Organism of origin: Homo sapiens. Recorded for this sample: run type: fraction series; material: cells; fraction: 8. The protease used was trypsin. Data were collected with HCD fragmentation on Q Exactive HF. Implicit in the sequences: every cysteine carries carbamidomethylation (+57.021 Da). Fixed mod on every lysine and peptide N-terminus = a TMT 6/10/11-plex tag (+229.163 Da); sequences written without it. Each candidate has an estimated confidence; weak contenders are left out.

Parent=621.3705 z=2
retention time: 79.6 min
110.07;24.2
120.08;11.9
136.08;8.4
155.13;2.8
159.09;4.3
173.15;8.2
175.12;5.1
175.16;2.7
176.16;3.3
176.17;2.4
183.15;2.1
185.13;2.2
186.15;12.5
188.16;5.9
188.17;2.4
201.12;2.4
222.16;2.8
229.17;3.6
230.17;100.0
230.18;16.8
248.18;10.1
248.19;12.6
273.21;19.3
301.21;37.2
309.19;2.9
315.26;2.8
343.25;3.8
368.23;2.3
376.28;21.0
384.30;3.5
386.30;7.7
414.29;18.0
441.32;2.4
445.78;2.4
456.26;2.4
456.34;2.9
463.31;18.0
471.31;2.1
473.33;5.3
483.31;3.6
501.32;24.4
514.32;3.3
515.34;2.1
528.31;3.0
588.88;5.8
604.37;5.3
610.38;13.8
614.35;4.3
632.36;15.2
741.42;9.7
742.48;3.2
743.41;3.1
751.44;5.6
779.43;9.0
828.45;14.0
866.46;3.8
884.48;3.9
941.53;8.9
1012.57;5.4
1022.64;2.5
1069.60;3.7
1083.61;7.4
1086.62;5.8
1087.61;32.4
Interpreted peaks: 376.28 y1 +K; 463.31 y2 +S; 610.38 y3 +F; 741.42 y4 +M; 828.45 y5 +S; 941.53 y6 +L; 301.21 b1 +A; 414.29 b2 +L; 501.32 b3 +S; 632.36 b4 +M; 779.43 b5 +F; 866.46 b6 +S; 483.31 b3-H2O; 614.35 b4-H2O; 273.21 a1; 386.30 a2; 473.33 a3; 604.37 a4; 751.44 a5; 201.12 internal LS; 120.08 imm(F); 230.17 intact tag
Best match: ALSMFSK
Certainty: 99%
Chemical formula: C51[13C]8H98N10[15N]2O14S | Intensity explained: 60% | Bond coverage: 6 of 6 | Species: Homo sapiens | Observed mass: 1240.726 Da | Residues the ladder does not order: none